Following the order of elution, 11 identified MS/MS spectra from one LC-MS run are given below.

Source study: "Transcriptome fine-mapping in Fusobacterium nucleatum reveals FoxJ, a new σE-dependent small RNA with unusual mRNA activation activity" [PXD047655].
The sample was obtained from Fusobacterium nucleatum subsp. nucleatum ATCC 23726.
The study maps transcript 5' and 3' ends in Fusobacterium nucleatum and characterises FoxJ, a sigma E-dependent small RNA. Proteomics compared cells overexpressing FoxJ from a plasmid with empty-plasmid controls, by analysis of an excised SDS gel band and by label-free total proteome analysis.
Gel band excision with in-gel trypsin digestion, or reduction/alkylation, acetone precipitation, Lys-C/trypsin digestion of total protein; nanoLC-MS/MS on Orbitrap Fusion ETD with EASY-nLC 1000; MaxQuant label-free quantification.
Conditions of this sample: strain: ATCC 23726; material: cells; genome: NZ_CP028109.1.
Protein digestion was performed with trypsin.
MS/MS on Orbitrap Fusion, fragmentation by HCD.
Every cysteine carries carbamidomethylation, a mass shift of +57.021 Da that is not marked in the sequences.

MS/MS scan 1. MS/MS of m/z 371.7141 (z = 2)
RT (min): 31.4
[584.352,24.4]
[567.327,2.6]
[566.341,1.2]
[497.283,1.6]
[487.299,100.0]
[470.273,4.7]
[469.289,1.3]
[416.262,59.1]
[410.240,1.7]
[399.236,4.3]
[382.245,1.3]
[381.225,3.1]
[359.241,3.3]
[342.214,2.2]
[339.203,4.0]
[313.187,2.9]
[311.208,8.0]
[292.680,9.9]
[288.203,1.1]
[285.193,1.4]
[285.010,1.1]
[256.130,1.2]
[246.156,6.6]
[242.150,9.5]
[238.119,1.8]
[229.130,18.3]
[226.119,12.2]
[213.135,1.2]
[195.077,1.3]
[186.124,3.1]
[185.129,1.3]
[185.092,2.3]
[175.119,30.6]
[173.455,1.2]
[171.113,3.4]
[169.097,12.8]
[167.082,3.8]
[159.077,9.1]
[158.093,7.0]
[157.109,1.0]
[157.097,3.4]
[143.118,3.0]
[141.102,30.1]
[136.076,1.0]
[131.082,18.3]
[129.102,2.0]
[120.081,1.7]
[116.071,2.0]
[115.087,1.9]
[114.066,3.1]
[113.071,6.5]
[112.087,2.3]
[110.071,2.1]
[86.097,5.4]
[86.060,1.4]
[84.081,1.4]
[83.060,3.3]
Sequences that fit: {"ASPAGIAR": "very high, 99%"}
Annotated peaks: immonium L/I 86.097, immonium R-NH3 112.087, a2+ 131.082, int PA-CO 141.102, int GI-CO 143.118, int SP-CO 157.097, y1-H2O+ 157.109, y1-NH3+ 158.093, b2+ 159.077, int SP-H2O 167.082, int PA 169.097, int GI 171.113, y1+ 175.119, int SP 185.092, int IA 185.129, int PAG 226.119, y2-NH3+ 229.130, b3-H2O+ 238.119, int AGI 242.150, y2+ 246.156, b3+ 256.130, y6++ 292.680, int AGIA 313.187, int PAGI 339.203, y3-NH3+ 342.214, y3+ 359.241, y4-NH3+ 399.236, int PAGIA 410.240, y4+ 416.262, y5-NH3+ 470.273, y5+ 487.299, y6-NH3+ 567.327, y6+ 584.352

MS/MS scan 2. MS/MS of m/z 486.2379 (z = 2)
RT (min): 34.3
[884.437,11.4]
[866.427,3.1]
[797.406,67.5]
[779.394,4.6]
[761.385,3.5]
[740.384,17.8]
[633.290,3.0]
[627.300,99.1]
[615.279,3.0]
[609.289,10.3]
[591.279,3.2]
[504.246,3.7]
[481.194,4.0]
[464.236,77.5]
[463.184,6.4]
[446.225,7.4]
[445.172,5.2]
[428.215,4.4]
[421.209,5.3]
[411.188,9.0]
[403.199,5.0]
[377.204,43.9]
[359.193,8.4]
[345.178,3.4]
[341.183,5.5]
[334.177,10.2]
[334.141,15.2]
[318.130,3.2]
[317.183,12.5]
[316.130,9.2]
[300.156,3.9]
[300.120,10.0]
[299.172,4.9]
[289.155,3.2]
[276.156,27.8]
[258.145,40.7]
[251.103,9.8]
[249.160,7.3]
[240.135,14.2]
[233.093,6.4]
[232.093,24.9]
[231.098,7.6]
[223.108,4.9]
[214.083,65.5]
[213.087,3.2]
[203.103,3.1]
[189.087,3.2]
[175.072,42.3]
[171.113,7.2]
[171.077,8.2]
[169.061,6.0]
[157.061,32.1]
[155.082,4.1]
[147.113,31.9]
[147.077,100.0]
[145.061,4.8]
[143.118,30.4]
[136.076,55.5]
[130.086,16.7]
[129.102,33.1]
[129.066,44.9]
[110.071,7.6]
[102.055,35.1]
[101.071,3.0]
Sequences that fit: {"SSGLYSTEK": "very high, 99%"}
Annotated peaks: immonium E 102.055, y1-H2O+ 129.102, y1-NH3+ 130.086, immonium Y 136.076, int GL-CO 143.118, int SG 145.061, a2+ 147.077, y1+ 147.113, b2-H2O+ 157.061, int ST-H2O 171.077, int GL 171.113, b2+ 175.072, int ST 189.087, int TE-CO 203.103, int TE-H2O 213.087, b3-H2O+ 214.083, int YS-CO 223.108, int TE 231.098, b3+ 232.093, int YS-H2O 233.093, int YS 251.103, y2-H2O+ 258.145, y2+ 276.156, int STE-H2O 300.120, a4+ 317.183, int STE 318.130, int GLY 334.177, b4+ 345.178, y3-H2O+ 359.193, y3+ 377.204, int SGLY 421.209, y4-H2O+ 446.225, y4+ 464.236, int YSTE 481.194, y5-H2O+ 609.289, y5+ 627.300, y6+ 740.384, y7-H2O+ 779.394, y7+ 797.406, y8-H2O+ 866.427, y8+ 884.437

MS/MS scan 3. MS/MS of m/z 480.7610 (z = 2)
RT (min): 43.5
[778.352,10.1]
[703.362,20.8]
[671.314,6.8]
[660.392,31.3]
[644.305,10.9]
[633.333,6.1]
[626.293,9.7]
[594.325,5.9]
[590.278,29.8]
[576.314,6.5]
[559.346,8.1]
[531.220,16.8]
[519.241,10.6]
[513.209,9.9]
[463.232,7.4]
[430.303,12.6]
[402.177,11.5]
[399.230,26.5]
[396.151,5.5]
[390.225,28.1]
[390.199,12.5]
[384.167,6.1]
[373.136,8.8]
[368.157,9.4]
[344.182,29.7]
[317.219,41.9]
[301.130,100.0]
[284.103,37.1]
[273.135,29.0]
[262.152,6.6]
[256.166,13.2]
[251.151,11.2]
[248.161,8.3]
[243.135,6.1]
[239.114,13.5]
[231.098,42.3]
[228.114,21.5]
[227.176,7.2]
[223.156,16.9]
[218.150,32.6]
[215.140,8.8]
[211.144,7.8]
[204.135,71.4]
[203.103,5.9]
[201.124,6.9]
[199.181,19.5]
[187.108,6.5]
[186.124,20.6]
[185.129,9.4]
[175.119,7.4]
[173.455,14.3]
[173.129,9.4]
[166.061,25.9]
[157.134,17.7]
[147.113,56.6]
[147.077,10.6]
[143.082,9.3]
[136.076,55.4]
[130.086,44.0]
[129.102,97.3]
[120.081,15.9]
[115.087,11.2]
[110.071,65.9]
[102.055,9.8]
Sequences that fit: {"YHTEILGK": "very high, 99%"}
Annotated peaks: immonium E 102.055, immonium H 110.071, y1-H2O+ 129.102, y1-NH3+ 130.086, immonium Y 136.076, y1+ 147.113, y2-H2O+ 186.124, y2-NH3+ 187.108, int IL-CO 199.181, int TE-CO 203.103, y2+ 204.135, int EI-CO 215.140, int IL 227.176, int TE 231.098, int HT 239.114, int EI 243.135, a2+ 273.135, b2+ 301.130, y3+ 317.219, int TEI 344.182, int HTE 368.157, b3-H2O+ 384.167, y7-H2O++ 390.225, y7++ 399.230, b3+ 402.177, y4+ 430.303, b4-H2O+ 513.209, b4+ 531.220, y5+ 559.346, b5-H2O+ 626.293, b5+ 644.305, y6+ 660.392
Looks chimeric with: AAILAEGDAK, 2+, precursor 479.76. Ions: b2+ 143.082, y2+ 218.150, b3+ 256.166, y4+ 390.199, y5+ 519.241, y6+ 590.278, y7+ 703.362

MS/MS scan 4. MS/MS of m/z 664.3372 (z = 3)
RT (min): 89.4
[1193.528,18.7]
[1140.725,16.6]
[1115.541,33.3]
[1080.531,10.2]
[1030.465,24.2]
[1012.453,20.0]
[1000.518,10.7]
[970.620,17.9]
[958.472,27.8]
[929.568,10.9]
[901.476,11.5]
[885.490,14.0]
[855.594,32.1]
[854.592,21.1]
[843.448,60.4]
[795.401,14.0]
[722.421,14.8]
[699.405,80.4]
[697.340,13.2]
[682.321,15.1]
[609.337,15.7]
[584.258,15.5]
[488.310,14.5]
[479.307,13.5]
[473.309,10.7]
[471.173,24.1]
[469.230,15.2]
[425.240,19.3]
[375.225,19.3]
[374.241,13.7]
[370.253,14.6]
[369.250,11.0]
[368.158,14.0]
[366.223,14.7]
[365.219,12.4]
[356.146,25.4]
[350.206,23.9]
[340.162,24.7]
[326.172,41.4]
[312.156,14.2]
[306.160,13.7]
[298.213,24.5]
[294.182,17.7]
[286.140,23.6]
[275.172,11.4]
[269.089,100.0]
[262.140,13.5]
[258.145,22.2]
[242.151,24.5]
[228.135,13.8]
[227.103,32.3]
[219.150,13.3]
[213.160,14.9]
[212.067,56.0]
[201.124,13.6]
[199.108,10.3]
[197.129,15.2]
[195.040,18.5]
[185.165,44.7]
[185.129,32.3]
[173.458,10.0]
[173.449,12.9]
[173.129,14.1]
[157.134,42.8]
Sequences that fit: {"KGYFGEFGGSYVPEVVQK": "high, 90%"}
Annotated peaks: y2-NH3+ 258.145, y2+ 275.172, y6++ 350.206, y3+ 374.241, y4+ 473.309, b6+ 682.321, y6+ 699.405, b10-H2O+ 1012.453, b10+ 1030.465, b11+ 1193.528

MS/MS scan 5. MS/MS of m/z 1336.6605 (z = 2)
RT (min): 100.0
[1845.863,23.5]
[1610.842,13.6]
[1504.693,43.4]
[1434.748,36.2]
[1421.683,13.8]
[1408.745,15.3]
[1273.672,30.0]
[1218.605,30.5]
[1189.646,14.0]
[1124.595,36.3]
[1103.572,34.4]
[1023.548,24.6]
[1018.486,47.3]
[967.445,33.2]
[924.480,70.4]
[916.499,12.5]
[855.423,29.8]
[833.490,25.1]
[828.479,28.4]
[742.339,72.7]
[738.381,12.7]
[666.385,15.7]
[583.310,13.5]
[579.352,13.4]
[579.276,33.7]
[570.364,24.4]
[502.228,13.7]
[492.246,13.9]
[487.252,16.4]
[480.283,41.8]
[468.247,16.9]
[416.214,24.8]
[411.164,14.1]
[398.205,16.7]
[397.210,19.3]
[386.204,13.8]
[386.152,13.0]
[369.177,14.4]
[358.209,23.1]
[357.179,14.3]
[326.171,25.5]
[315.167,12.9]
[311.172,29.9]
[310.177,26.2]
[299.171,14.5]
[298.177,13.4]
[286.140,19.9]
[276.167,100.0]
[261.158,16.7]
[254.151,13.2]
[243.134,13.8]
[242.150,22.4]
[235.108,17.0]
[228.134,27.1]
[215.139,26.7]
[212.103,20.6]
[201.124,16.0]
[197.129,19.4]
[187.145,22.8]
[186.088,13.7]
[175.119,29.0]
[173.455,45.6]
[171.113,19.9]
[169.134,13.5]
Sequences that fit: {"ITSNIANINNLGNDTVYIYSTDTR": "very high, 98%"}
Annotated peaks: y1+ 175.119, a2+ 187.145, b2-H2O+ 197.129, b2+ 215.139, y2+ 276.167, int NIA 299.171, int SNI 315.167, int SNIA 386.204, b4-H2O+ 398.205, b4+ 416.214, y4+ 492.246, y5+ 579.276, b6-NH3+ 583.310, y6+ 742.339, y7+ 855.423, b9-NH3+ 924.480, y8+ 1018.486, y10+ 1218.605, y13+ 1504.693, y16+ 1845.863
Looks chimeric with: GIFSMGAGNVETTGNITVGSNSVGIYK, 2+, precursor 1337.16. Ions: b2+ 171.113, y2+ 310.177, y4+ 480.283, y5+ 579.352, y6+ 666.385, y10+ 1023.548, y11+ 1124.595, y14+ 1408.745, y16+ 1610.842

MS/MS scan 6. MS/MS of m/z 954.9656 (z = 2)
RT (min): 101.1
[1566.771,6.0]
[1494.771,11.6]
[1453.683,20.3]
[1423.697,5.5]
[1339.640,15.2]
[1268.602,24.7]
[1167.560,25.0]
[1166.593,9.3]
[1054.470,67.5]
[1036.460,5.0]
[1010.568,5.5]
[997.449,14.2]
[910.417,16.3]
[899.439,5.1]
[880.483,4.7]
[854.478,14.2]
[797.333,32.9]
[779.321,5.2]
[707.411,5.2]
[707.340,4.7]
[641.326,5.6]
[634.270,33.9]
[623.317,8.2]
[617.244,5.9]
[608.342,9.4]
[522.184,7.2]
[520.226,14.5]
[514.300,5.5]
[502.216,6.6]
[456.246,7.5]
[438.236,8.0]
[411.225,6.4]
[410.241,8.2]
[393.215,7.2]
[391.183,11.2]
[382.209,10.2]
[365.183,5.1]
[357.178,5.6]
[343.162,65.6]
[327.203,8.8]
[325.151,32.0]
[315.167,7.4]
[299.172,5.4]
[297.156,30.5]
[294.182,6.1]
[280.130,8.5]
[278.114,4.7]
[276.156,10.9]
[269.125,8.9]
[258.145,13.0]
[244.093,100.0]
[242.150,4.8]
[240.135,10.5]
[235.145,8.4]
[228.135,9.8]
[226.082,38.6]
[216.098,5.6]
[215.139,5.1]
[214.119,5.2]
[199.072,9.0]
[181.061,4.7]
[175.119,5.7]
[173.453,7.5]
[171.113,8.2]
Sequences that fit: {"ENVINATIGSLYNEDEK": "very high, 99%"}
Annotated peaks: int IG 171.113, int NV 214.119, int TI 215.139, a2+ 216.098, b2-H2O+ 226.082, int IN 228.135, b2+ 244.093, y2-H2O+ 258.145, y2+ 276.156, int YN 278.114, int INA 299.172, a3+ 315.167, b3-H2O+ 325.151, int NVI 327.203, b3+ 343.162, y3+ 391.183, b4-H2O+ 438.236, b4+ 456.246, y4-H2O+ 502.216, y4+ 520.226, int YNED 522.184, y5-NH3+ 617.244, b6-H2O+ 623.317, y5+ 634.270, b6+ 641.326, y6-H2O+ 779.321, y6+ 797.333, y7+ 910.417, y8+ 997.449, y9-H2O+ 1036.460, y9+ 1054.470, y10+ 1167.560, y11+ 1268.602, y12+ 1339.640, y13+ 1453.683, y14+ 1566.771

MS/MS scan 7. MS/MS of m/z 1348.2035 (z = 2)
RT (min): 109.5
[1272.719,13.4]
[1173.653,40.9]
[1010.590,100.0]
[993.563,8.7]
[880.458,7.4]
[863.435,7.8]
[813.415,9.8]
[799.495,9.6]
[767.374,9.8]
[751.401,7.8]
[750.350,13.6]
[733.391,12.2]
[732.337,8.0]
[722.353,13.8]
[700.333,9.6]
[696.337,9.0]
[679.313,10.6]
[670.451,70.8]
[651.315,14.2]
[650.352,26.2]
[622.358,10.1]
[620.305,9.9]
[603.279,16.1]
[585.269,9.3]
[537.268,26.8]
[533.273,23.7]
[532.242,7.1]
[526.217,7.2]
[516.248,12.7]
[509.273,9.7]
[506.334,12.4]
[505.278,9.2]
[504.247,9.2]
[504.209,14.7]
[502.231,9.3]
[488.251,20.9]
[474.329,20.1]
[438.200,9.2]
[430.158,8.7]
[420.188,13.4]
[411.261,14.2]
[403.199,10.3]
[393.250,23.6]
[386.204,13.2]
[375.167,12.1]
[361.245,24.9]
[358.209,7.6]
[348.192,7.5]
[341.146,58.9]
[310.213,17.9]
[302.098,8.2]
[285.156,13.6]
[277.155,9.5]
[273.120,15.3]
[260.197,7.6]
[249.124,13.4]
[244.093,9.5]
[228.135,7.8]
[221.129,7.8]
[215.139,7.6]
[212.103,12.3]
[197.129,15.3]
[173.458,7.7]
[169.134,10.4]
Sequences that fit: {"FTGNLYAIQDGEIVYPNEPVITIK via the M+1 peak": "high, 90%"}
Annotated peaks: int PV-CO 169.134, int PV 197.129, int PN 212.103, int IT 215.139, a2+ 221.129, int NL 228.135, int QD 244.093, b2+ 249.124, y2+ 260.197, int TGN 273.120, int LY 277.155, int GNL 285.156, int DGE 302.098, int PVI 310.213, int PNE 341.146, int LYA 348.192, y3+ 361.245, int YPN 375.167, int TGNL 386.204, int PVIT 411.261, b4+ 420.188, int QDGE 430.158, int PNEP 438.200, y4+ 474.329, int YPNE 504.209, a5+ 505.278, b5-NH3+ 516.248, b5+ 533.273, int PNEPV 537.268, int PNEPVI 650.352, y6+ 670.451, b6-NH3+ 679.313, b6+ 696.337, b7-NH3+ 750.350, b7+ 767.374, y7+ 799.495, b8-NH3+ 863.435, b8+ 880.458, y9-NH3+ 993.563, y9+ 1010.590, y10+ 1173.653, y11+ 1272.719

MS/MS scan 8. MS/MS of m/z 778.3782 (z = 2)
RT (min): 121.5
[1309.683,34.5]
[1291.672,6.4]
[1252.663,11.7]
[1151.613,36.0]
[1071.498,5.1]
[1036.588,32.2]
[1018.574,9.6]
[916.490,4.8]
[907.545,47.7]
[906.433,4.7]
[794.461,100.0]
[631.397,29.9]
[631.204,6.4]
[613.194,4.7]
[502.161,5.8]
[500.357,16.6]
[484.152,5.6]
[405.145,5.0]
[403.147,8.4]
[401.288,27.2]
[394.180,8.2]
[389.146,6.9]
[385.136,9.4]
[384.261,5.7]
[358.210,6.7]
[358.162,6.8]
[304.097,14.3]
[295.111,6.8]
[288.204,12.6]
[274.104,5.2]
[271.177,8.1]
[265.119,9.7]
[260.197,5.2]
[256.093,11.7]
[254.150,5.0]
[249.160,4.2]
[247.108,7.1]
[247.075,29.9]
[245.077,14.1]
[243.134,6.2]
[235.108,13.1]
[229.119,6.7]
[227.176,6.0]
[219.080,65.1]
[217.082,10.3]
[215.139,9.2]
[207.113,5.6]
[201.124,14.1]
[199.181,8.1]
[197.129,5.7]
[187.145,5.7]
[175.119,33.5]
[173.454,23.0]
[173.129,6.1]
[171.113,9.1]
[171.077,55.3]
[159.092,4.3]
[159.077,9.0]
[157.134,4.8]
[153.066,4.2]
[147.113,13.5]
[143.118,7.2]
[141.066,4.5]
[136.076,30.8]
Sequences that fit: {"DMGTDEIYMVLIR": "very high, 99%"}
Annotated peaks: immonium Y 136.076, int GT-H2O 141.066, int GT 159.077, y1+ 175.119, int LI-CO 199.181, int EI-CO 215.139, int TD 217.082, a2+ 219.080, int LI 227.176, int EI 243.134, int DE 245.077, b2+ 247.075, int GTD-H2O 256.093, y2-NH3+ 271.177, int GTD 274.104, y2+ 288.204, int YM 295.111, b3+ 304.097, int DEI 358.162, y3-NH3+ 384.261, int YMV 394.180, y3+ 401.288, int GTDE 403.147, b4+ 405.145, y4+ 500.357, b5-H2O+ 502.161, b6-H2O+ 631.204, y5+ 631.397, y6+ 794.461, y7+ 907.545, y8-H2O+ 1018.574, y8+ 1036.588, y9+ 1151.613, y10+ 1252.663, y11-H2O+ 1291.672, y11+ 1309.683

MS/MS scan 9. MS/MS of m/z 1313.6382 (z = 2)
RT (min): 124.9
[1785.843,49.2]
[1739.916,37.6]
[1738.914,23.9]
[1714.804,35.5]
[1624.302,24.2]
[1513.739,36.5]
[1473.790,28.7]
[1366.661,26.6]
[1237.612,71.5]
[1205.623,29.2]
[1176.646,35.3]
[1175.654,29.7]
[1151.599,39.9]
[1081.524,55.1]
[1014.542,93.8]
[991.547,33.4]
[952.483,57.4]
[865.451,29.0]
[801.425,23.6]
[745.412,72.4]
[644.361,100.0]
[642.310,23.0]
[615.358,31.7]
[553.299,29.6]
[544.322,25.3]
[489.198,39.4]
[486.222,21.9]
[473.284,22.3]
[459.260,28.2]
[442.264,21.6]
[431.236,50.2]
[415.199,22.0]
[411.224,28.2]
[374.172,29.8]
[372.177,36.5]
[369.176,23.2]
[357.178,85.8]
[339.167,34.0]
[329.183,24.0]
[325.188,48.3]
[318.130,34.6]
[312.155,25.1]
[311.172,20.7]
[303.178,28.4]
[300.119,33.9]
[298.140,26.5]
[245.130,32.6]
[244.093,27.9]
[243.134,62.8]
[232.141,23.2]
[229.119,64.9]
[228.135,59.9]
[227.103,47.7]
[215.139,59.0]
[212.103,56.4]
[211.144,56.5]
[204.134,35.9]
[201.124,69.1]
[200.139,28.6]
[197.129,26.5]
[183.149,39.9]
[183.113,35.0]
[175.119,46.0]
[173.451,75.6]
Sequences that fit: {"LENLEEIANSFEGVESSYAIQAGR": "very high, 99%"}
Annotated peaks: y1+ 175.119, a2+ 215.139, y2+ 232.141, b2+ 243.134, y3+ 303.178, a3+ 329.183, b3-H2O+ 339.167, b3+ 357.178, int LEE 372.177, y4+ 431.236, int ENLE 486.222, y5+ 544.322, y6+ 615.358, y8+ 865.451, y9+ 952.483, y10+ 1081.524, y12+ 1237.612, y13+ 1366.661, y14+ 1513.739, y16+ 1714.804, y17+ 1785.843

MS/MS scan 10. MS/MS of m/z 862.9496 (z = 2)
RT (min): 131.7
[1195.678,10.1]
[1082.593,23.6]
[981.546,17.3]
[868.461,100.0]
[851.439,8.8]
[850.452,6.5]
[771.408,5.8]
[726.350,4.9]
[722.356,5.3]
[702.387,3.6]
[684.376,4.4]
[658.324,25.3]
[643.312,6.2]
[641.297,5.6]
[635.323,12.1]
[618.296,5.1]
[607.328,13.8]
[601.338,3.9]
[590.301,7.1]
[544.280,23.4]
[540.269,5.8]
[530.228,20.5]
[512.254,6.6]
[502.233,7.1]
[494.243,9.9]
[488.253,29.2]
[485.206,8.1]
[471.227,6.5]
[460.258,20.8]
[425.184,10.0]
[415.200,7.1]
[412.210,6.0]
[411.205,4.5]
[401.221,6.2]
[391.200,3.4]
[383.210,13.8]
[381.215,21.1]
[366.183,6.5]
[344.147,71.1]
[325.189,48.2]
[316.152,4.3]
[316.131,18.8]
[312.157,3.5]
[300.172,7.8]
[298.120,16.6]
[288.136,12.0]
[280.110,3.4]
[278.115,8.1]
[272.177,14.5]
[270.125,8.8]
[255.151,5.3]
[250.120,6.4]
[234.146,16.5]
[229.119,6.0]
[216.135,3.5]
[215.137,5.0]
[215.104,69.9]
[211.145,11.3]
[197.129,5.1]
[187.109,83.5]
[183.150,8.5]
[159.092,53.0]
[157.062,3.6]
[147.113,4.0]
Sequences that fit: {"DVEWLTLPLNYFSK": "very high, 99%"}
Annotated peaks: y1+ 147.113, immonium W 159.092, int LP-CO 183.150, a2+ 187.109, int LP 211.145, b2+ 215.104, y2-H2O+ 216.135, int VE 229.119, y2+ 234.146, int NY-CO 250.120, int WL-CO 272.177, int NY 278.115, int EW-CO 288.136, int EW-H2O 298.120, int WL 300.172, int EW 316.131, a3+ 316.152, int PLN 325.189, b3+ 344.147, y3+ 381.215, int WLT-H2O 383.210, int LNY 391.200, int WLT 401.221, int VEW 415.200, int NYF 425.184, int PLNY 488.253, a4+ 502.233, b4+ 530.228, y4+ 544.280, int PLNYF 635.323, y5-NH3+ 641.297, b5+ 643.312, y5+ 658.324, int PLNYFS 722.356, b6-H2O+ 726.350, y6+ 771.408, y7-H2O+ 850.452, y7-NH3+ 851.439, y7+ 868.461, y8+ 981.546, y9+ 1082.593, y10+ 1195.678

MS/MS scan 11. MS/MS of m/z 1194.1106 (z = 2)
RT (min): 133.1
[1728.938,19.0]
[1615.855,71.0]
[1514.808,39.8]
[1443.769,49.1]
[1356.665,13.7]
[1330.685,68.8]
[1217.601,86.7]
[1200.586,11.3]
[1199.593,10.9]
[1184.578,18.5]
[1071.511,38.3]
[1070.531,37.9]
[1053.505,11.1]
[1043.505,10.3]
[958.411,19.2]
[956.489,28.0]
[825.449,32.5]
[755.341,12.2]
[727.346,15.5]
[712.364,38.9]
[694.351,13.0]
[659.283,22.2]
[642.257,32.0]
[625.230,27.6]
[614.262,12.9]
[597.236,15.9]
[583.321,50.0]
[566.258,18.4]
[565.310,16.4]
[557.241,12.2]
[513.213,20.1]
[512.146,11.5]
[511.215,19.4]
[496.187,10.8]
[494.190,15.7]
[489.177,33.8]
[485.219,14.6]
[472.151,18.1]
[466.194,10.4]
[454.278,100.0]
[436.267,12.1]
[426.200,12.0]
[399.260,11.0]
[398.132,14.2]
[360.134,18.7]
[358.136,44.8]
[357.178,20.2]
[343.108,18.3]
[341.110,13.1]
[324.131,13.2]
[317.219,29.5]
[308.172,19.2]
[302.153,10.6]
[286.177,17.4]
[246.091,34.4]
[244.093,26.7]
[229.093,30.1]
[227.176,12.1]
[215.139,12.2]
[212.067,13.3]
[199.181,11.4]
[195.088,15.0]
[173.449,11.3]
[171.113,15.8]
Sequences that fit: {"GIMNNEITALIFNMLEEHGIK": "very high, 99%"}
Annotated peaks: b2+ 171.113, int HG 195.088, int LI-CO 199.181, int IT 215.139, int LI 227.176, int NN 229.093, int NE 244.093, int MN 246.091, int ITA 286.177, b3+ 302.153, int HGI 308.172, y3+ 317.219, int EHG 324.131, int NEI 357.178, int NNE 358.136, int MNN 360.134, int ITAL 399.260, y4-H2O+ 436.267, y4+ 454.278, int MNNE 489.177, b5-NH3+ 513.213, y5-H2O+ 565.310, y5+ 583.321, b6-NH3+ 642.257, b6+ 659.283, y6-H2O+ 694.351, y6+ 712.364, b7-NH3+ 755.341, y7+ 825.449, y8+ 956.489, y9-NH3+ 1053.505, y9+ 1070.531, y10-H2O+ 1199.593, y10-H2O+ isotope 1200.586, y10+ 1217.601, y11+ 1330.685, y12+ 1443.769, y13+ 1514.808, y14+ 1615.855, y15+ 1728.938